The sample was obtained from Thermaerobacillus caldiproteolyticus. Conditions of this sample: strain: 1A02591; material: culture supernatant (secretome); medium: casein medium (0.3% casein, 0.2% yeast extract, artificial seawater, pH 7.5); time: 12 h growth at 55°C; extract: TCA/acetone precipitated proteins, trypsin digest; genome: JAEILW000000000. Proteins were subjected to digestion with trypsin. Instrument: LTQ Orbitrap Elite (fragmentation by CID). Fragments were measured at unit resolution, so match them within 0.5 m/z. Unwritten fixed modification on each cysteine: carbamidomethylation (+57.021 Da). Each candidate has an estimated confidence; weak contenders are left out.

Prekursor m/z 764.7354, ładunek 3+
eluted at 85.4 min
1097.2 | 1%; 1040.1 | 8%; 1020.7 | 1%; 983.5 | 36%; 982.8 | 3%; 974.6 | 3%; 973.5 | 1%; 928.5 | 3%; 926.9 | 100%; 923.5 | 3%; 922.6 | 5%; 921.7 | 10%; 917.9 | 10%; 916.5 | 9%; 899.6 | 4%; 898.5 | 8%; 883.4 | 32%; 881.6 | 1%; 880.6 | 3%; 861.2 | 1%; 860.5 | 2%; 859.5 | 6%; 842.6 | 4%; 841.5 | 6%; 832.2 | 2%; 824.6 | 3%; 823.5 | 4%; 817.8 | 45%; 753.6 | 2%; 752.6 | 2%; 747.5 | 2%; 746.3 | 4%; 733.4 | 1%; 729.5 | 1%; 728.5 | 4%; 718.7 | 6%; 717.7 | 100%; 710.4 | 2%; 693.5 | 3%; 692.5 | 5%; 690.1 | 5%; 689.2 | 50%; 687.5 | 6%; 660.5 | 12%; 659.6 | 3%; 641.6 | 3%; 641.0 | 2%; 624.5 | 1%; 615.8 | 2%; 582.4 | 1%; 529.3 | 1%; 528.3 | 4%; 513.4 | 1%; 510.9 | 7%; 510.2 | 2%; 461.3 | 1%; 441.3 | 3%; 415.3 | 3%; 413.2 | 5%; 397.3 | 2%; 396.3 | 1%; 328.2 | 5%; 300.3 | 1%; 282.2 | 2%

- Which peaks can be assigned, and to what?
  921.7 = y8, 660.5 = y12++, 689.2 = y13++, 717.7 = y14++, 817.8 = y16++, 883.4 = y17++, 926.9 = y18++, 328.2 = b3, 441.3 = b4, 528.3 = b5, 746.3 = b7, 859.5 = b8, 916.5 = b9, 841.5 = b8-H2O, 898.5 = b9-H2O, 917.9 = y18-NH3++ or y18-H2O++, 529.3 = b5 iso1, 842.6 = b8-H2O iso1, 860.5 = b8 iso1, 899.6 = b9-H2O iso1, 922.6 = y8 iso1

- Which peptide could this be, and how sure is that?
  1. VDIISMSLGGPSDVPELHQAVK: 0.99